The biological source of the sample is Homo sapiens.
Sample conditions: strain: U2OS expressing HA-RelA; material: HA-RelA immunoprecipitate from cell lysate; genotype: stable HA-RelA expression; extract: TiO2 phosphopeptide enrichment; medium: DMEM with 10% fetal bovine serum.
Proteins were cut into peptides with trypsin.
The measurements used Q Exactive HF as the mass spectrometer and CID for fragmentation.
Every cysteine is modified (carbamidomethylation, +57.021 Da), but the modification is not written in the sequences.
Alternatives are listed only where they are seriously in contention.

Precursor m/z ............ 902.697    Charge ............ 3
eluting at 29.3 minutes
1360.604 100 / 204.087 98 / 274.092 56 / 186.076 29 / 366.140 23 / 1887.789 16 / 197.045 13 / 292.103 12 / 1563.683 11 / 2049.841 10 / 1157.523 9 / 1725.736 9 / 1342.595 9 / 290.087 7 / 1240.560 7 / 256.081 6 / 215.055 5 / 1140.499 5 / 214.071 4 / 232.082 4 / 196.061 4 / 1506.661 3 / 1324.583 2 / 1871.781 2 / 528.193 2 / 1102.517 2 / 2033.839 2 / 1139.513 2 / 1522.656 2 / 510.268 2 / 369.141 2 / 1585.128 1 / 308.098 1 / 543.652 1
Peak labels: none made
Proposed sequence: unassigned
Neutral mass: 2705.069 Da